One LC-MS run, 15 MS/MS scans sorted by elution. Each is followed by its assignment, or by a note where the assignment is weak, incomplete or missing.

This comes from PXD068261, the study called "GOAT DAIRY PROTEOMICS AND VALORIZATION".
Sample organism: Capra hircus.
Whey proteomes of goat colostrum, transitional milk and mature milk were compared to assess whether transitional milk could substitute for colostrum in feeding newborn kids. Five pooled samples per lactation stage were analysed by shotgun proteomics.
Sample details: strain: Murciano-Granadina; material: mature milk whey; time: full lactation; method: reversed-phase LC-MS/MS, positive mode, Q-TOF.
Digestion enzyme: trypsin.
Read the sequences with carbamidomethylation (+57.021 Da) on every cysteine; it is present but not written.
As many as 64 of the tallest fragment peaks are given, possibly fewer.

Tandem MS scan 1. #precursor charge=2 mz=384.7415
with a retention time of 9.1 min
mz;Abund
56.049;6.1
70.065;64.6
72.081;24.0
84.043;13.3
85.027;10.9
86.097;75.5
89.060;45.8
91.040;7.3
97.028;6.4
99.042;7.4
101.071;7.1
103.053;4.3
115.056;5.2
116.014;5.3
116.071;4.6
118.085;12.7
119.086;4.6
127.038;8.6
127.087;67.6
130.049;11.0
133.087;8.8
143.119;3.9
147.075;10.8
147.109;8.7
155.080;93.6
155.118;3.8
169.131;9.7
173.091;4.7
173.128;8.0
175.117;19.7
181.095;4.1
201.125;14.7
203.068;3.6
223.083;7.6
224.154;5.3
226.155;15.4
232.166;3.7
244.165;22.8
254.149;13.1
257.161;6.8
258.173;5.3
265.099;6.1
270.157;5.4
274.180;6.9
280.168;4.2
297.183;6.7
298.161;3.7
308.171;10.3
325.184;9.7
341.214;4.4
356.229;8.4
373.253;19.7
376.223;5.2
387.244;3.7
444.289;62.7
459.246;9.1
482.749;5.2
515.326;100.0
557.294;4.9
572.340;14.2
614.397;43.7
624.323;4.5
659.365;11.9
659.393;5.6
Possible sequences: {"GPVAAVVR": 0.99}
Mods: none | Formula: C34H61N11O9 | Mass error: +4.0 ppm | Matched intensity: 55% | Cleavage: one end was not made by the enzyme
Fragment ions:
P immonium	70.065
V immonium	72.081
a(2)	127.087
b(2)	155.080
y(1)	175.117
a(3)	226.155
b(3)	254.149
y(2)-NH3	257.161
y(2)	274.180
b(4)	325.184
internal VAAV	341.214
y(7)^2+	356.229
y(3)	373.253
parent-NH3^2+	376.223
y(4)	444.289
y(5)	515.326
y(6)	614.397

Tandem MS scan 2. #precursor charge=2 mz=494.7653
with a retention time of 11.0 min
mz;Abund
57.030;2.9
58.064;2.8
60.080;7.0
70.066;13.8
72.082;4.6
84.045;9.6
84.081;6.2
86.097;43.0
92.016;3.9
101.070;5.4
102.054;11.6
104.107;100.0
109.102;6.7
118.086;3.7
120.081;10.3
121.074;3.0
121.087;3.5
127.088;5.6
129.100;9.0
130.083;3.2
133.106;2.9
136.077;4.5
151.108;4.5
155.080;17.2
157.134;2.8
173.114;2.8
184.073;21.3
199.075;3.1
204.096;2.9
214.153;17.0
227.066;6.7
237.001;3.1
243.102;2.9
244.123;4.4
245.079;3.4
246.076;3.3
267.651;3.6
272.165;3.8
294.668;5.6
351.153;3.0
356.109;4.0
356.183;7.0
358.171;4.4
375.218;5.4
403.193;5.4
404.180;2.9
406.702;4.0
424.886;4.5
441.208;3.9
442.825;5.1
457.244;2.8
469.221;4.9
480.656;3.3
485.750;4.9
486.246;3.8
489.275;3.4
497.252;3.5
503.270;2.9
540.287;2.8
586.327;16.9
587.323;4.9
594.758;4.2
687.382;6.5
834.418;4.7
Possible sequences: {"GPFTPTVNR": 0.55}
Fragment ions:
P immonium	70.066
V immonium	72.082
F immonium	120.081
a(2)	127.088
b(2)	155.080
b(4)	403.193
y(8)-H2O^2+	457.244
parent-H2O^2+	485.750
parent-NH3^2+	486.246
y(4)	489.275
y(5)	586.327
y(6)	687.382

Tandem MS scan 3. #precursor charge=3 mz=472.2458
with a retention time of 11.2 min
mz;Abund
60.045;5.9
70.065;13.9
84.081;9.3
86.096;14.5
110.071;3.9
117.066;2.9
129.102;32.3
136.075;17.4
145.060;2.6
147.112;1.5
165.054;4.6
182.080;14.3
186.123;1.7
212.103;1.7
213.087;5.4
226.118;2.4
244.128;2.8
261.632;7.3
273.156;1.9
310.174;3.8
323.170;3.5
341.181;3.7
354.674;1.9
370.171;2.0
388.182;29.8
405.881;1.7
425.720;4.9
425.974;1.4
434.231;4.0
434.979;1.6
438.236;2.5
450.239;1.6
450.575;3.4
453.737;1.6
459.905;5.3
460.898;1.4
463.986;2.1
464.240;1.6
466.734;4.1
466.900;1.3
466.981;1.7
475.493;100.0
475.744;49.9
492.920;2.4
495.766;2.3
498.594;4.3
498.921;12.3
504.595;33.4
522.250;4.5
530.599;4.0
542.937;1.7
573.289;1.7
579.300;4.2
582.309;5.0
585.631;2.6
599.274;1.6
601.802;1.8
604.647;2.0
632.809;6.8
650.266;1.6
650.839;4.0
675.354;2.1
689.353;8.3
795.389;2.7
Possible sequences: {"NHFRPAGLPDKY": 0.70}
Fragment ions:
P immonium	70.065
K-NH3 immonium	84.081
L/I immonium	86.096
H immonium	110.071
Y immonium	136.075
y(1)	182.080
y(4)^2+	261.632
y(2)	310.174
y(11)^3+	434.231
b(8)-H2O^2+	438.236
b(9)^2+	495.766
y(4)	522.250
y(10)^2+	582.309
y(11)^2+	650.839

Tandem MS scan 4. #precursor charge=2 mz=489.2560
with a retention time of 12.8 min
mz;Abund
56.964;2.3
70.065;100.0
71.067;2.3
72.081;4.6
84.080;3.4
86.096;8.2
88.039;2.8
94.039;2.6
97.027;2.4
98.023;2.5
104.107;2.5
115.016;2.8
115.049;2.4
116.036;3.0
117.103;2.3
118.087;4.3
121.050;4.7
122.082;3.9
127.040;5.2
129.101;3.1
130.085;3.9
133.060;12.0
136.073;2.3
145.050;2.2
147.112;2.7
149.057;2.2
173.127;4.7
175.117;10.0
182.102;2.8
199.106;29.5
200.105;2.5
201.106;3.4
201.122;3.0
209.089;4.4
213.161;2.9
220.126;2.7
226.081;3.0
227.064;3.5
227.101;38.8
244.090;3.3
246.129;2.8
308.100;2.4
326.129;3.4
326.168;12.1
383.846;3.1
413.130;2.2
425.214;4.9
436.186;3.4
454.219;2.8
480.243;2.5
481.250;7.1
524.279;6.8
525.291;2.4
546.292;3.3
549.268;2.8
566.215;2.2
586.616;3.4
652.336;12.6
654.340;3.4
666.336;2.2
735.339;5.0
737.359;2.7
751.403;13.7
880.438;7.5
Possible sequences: {"PEVQVYSR": 0.99}
Mods: none | Formula: C43H68N12O14 | Mass error: -0.4 ppm | Matched intensity: 61% | Cleavage: one end was not made by the enzyme
Fragment ions:
P immonium	70.065
P immonium M+1	71.067
V immonium	72.081
Y immonium	136.073
y(1)	175.117
a(2)	199.106
b(2)-H2O	209.089
b(2)	227.101
b(3)	326.168
y(3)	425.214
b(4)	454.219
parent-H2O^2+	480.243
y(4)	524.279
y(5)	652.336
y(6)	751.403
y(7)	880.438

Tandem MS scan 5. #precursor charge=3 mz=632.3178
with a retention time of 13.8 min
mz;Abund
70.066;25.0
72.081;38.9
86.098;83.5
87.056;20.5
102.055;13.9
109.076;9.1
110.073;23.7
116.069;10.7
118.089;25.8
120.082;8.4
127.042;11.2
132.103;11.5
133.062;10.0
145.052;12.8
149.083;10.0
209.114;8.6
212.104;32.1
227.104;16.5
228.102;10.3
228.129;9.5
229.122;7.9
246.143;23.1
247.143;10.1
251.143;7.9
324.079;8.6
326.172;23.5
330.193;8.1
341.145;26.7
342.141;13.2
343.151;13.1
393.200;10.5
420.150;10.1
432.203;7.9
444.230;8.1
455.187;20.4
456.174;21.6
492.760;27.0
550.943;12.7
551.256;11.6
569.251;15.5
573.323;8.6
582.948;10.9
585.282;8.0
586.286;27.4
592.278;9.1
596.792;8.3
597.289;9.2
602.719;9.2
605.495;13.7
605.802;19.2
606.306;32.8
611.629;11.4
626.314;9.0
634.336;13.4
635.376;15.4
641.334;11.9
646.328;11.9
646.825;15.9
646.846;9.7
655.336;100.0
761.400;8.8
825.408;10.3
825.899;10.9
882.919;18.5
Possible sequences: {"HPINHQGLSPEVPNENL": 0.55}
Fragment ions:
P immonium	70.066
V immonium	72.081
L/I immonium	86.098
N immonium	87.056
E immonium	102.055
H immonium	110.073
y(1)	132.103
internal PN	212.104
internal PE	227.104
y(2)-NH3	229.122
y(2)	246.143
internal PEV	326.172
b(3)-H2O	330.193
internal PNE	341.145
b(4)-H2O	444.230
internal PNEN	455.187
b(9)^2+	492.760
y(5)-NH3	569.251
y(5)	586.286
b(11)-H2O^2+	596.792
b(11)-NH3^2+	597.289
b(11)^2+	605.802
parent-H2O^3+	626.314
b(12)-H2O^2+	646.328
b(12)-NH3^2+	646.825
b(12)^2+	655.336
b(15)^2+	825.408

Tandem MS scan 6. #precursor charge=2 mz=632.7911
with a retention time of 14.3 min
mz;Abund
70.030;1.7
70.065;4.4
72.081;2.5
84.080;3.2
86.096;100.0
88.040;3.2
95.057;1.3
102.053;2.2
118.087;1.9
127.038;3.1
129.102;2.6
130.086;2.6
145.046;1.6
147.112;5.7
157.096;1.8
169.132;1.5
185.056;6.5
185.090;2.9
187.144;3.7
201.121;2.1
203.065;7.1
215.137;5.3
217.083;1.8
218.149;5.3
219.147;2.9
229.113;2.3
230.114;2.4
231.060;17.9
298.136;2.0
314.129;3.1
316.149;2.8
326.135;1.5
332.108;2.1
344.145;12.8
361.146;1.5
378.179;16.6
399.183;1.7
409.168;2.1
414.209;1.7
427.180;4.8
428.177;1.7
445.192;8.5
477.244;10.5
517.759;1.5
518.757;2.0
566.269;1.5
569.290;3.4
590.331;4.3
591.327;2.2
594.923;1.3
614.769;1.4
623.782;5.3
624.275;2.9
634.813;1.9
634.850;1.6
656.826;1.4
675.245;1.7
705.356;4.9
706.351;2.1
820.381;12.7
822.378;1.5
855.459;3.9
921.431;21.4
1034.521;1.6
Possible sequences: {"DDLTDDIVCAK": 0.99}
Mods: only the fixed ones | Formula: C51H85N13O22S | Mass error: +1.9 ppm | Matched intensity: 79% | Cleavage: one end was not made by the enzyme
Fragment ions:
V immonium	72.081
K-NH3 immonium	84.080
L/I immonium	86.096
a(1)	88.040
y(1)-H2O	129.102
y(1)-NH3	130.086
y(1)	147.112
internal LT-CO	187.144
y(2)-NH3	201.121
a(2)	203.065
internal LT	215.137
y(2)	218.149
b(2)	231.060
a(3)	316.149
b(3)-H2O	326.135
internal TDD	332.108
b(3)	344.145
y(3)	378.179
b(4)-H2O	427.180
b(4)	445.192
y(4)	477.244
y(9)^2+	517.759
y(10)-H2O^2+	566.269
y(5)	590.331
parent-H2O^2+	623.782
parent-NH3^2+	624.275
b(6)	675.245
y(6)	705.356
y(7)	820.381
y(8)	921.431
y(9)	1034.521

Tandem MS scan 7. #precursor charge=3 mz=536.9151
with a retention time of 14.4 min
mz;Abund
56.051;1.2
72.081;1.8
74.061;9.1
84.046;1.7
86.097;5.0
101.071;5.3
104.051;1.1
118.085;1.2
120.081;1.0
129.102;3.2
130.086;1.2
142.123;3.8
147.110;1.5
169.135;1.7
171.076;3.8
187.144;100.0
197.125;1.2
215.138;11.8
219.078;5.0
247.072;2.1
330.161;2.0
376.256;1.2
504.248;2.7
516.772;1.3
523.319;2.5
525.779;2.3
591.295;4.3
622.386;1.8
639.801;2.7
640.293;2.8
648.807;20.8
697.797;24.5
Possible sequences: {"TIDMES(+79.97)TEVFTKK": 0.90}
Mods: phosphorylation on S6 | Formula: C66H110N15O27PS | Mass error: +5.0 ppm | Matched intensity: 91%
Fragment ions:
V immonium	72.081
y(1)^2+	74.061
E-H2O immonium	84.046
L/I immonium	86.097
M immonium	104.051
F immonium	120.081
y(1)-H2O	129.102
y(1)-NH3	130.086
y(1)	147.110
a(2)	187.144
b(2)-H2O	197.125
b(2)	215.138
internal DM-CO	219.078
internal DM	247.072
b(3)	330.161
y(3)	376.256
parent-H3PO4^3+	504.248
y(4)	523.319
y(9)-H3PO4^2+	525.779
y(10)-H3PO4^2+	591.295
y(5)	622.386
y(10)^2+	640.293
y(11)-H3PO4^2+	648.807
y(11)^2+	697.797

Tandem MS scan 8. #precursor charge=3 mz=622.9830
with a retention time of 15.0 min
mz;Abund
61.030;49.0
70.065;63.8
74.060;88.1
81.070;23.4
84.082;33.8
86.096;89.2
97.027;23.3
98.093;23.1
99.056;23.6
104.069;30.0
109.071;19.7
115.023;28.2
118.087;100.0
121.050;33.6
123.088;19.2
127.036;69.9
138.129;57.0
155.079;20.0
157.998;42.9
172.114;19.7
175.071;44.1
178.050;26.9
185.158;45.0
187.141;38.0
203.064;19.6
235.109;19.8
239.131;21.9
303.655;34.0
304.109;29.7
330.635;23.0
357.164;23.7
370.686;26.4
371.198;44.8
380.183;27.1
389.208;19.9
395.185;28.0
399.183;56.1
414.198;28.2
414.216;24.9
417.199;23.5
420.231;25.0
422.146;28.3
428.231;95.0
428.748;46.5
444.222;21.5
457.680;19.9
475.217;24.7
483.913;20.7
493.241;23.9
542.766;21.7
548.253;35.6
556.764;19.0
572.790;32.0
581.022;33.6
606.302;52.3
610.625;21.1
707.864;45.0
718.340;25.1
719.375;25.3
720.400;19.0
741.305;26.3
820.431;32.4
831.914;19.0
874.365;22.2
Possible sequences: {"SDTIAQAASTTTISDAVSK": 0.75}
Fragment ions:
y(1)^2+	74.060
L/I immonium	86.096
a(2)	175.071
b(2)	203.064
y(6)^2+	303.655
b(3)	304.109
b(4)-H2O	399.183
y(6)	606.302
y(8)	820.431

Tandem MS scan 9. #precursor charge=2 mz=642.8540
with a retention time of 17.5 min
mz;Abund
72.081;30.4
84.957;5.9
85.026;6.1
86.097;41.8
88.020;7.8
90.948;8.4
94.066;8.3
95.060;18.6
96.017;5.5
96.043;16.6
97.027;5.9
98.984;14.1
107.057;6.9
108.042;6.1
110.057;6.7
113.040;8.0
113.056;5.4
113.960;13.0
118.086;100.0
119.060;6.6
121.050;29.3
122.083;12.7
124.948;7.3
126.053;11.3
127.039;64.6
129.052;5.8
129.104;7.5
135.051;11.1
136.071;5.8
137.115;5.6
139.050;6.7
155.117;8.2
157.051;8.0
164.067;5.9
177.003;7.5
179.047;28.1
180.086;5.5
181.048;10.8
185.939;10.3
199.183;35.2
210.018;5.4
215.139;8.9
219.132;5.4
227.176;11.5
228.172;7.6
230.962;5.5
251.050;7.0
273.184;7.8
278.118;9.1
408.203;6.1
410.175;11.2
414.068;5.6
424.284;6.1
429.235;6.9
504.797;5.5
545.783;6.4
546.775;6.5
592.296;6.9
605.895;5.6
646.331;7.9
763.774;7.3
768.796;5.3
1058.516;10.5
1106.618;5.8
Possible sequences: no confident match

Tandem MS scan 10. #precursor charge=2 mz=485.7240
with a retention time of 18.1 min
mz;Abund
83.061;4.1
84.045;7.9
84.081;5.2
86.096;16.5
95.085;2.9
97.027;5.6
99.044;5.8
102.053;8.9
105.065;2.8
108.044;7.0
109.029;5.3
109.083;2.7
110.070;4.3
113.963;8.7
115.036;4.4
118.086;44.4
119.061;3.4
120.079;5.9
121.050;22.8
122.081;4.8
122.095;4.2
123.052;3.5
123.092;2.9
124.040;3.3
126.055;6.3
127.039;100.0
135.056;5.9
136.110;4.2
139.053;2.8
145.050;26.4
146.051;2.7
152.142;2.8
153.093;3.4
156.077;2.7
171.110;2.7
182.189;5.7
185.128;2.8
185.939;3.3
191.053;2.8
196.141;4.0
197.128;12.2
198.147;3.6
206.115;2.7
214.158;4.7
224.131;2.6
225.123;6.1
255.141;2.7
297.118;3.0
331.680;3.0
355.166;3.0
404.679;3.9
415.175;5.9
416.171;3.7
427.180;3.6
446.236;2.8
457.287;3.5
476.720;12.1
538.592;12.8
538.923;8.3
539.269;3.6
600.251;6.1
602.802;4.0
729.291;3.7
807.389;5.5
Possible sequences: {"QLEGQCHV": 0.98}
Mods: only the fixed ones | Formula: C39H63N13O14S | Mass error: -0.4 ppm | Matched intensity: 26% | Cleavage: one end was not made by the enzyme
Fragment ions:
E-H2O immonium	84.045
L/I immonium	86.096
E immonium	102.053
H immonium	110.070
y(1)	118.086
a(2)	214.158
b(2)-NH3	225.123
y(2)	255.141
y(3)	415.175
b(7)^2+	427.180
parent-H2O^2+	476.720
y(5)	600.251
y(6)	729.291

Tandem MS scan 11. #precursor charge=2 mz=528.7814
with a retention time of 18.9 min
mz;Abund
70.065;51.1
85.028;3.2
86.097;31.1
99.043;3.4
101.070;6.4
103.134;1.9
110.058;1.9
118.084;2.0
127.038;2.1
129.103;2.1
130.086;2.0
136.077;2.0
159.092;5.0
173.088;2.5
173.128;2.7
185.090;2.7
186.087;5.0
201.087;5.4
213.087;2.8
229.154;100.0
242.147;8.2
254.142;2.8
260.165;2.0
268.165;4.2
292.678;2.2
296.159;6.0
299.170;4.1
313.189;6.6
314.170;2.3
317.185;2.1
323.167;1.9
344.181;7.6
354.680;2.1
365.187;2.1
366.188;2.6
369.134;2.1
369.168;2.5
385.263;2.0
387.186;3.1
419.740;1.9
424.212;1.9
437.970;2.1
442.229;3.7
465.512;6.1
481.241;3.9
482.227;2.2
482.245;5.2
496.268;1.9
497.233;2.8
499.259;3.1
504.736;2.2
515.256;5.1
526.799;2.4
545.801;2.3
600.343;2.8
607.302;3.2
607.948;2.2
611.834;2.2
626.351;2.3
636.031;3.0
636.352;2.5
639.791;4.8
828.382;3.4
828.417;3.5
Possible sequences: {"EALQGITDPL": 0.99}
Mods: none | Formula: C46H77N11O17 | Mass error: -1.6 ppm | Matched intensity: 66% | Cleavage: one end was not made by the enzyme
Fragment ions:
P immonium	70.065
L/I immonium	86.097
Q immonium	101.070
internal DP-CO	185.090
internal QG	186.087
b(2)	201.087
internal DP	213.087
y(2)	229.154
b(3)-H2O	296.159
internal LQG	299.170
internal ALQ	313.189
b(3)	314.170
y(3)	344.181
internal GITD	387.186
b(4)-H2O	424.212
b(4)	442.229
b(5)-H2O	481.241
b(5)-NH3	482.227
b(8)	828.417

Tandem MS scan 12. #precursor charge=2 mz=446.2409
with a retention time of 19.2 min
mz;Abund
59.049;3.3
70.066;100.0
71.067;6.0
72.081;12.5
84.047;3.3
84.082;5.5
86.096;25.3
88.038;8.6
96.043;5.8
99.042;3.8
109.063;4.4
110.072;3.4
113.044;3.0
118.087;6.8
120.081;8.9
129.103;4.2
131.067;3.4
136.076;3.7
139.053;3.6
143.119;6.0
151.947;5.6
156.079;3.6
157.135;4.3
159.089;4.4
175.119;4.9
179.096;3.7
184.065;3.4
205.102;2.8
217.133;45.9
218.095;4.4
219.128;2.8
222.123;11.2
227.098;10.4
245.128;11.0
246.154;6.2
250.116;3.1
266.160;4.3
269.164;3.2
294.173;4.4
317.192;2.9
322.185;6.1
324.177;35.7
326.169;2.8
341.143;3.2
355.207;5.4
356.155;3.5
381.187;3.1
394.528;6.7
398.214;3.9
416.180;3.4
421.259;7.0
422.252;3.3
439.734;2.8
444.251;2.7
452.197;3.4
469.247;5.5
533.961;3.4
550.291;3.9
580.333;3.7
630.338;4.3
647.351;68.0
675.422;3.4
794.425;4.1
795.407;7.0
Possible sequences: {"PFPEVFR": 0.98}
Mods: none | Formula: C44H62N10O10 | Mass error: +2.5 ppm | Matched intensity: 57% | Cleavage: one end was not made by the enzyme
Fragment ions:
P immonium	70.066
P immonium M+1	71.067
V immonium	72.081
F immonium	120.081
y(1)	175.119
a(2)	217.133
b(2)	245.128
y(2)	322.185
y(5)^2+	324.177
internal PEV	326.169
y(3)	421.259
y(4)	550.291
y(5)	647.351
y(6)	794.425

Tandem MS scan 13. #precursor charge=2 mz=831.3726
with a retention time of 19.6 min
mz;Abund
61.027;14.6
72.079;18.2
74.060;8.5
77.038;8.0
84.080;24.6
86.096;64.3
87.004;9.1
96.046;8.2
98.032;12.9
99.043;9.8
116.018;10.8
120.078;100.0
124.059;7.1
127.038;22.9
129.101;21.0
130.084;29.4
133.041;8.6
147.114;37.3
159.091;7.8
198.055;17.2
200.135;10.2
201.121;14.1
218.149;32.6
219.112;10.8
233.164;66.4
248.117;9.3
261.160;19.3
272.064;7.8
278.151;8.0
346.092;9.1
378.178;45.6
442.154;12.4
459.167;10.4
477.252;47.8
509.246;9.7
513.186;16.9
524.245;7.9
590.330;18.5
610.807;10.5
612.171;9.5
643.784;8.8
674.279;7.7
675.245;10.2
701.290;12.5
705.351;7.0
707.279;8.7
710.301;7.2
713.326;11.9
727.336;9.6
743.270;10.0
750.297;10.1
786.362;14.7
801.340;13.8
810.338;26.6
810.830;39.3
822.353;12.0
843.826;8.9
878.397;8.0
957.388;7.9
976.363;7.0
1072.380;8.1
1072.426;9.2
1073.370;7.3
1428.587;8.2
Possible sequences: {"FLDDDLTDDIVCAK with a sodium ion in place of a proton (+21.982 Da); the site is not settled": 0.90}
Fragment ions:
V immonium	72.079
T immonium	74.060
K-NH3 immonium	84.080
L/I immonium	86.096
F immonium	120.078
y(1)-H2O	129.101
y(1)-NH3	130.084
C(cam) immonium	133.041
y(1)	147.114
y(2)-NH3	201.121
y(2)	218.149
a(2)	233.164
b(2)	261.160
y(3)	378.178
y(4)	477.252
y(5)	590.330
y(11)^2+	643.784
y(12)^2+	701.290
y(6)	705.351
parent-H2O^2+	822.353
b(8)	957.388
b(9)	1072.426

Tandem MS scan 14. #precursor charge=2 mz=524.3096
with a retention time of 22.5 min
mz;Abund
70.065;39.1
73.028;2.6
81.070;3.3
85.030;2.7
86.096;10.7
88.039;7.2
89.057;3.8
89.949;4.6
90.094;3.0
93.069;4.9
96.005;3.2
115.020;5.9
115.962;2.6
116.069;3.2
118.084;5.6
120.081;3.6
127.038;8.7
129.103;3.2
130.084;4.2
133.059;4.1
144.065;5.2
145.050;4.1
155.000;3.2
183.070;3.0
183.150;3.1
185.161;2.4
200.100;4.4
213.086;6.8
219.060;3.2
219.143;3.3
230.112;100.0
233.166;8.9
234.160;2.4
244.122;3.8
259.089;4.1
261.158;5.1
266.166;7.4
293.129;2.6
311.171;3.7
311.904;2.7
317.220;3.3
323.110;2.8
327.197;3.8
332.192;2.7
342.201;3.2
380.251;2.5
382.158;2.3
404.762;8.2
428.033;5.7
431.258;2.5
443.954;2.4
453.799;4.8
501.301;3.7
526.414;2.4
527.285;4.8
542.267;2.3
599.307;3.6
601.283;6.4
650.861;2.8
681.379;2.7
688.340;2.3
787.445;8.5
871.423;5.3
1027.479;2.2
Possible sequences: unassigned

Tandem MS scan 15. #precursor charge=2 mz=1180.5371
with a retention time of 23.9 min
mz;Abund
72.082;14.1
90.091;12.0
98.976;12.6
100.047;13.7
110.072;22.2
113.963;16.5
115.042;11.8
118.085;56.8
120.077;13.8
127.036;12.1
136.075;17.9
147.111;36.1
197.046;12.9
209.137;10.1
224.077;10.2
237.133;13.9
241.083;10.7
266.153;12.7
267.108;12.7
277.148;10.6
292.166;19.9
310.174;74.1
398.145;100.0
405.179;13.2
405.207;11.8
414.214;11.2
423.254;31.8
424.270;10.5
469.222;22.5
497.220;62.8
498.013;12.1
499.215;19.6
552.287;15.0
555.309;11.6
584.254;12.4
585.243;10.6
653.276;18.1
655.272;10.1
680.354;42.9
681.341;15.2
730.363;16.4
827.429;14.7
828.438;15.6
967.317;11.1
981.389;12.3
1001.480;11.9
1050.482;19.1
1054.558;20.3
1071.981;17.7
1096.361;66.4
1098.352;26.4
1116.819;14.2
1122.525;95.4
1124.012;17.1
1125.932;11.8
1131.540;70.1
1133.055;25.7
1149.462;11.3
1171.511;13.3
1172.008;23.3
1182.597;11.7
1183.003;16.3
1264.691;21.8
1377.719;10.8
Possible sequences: {"MEHVSS(+79.97)SEEPINIFQEIYK": 0.60, "MEHVSSS(+79.97)EEPINIFQEIYK": 0.20, "MEHVS(+79.97)SSEEPINIFQEIYK": 0.15}
Too few site-determining ions to place the modification firmly.
Fragment ions (best match):
V immonium	72.082
H immonium	110.072
Y immonium	136.075
y(1)	147.111
internal HV-CO	209.137
internal HV	237.133
internal EH	267.108
y(2)-H2O	292.166
y(2)	310.174
b(3)	398.145
y(3)	423.254
a(4)	469.222
b(4)	497.220
b(5)	584.254
b(6)-H3PO4	653.276
y(5)	680.354
y(6)	827.429
y(6) M+1	828.438
b(8)	967.317
y(17)-H3PO4^2+	1001.480
y(17)^2+	1050.482
y(8)	1054.558
b(9)	1096.361
parent-H3PO4^2+	1131.540
parent-H2O^2+	1171.511
parent-NH3^2+	1172.008
y(10)	1264.691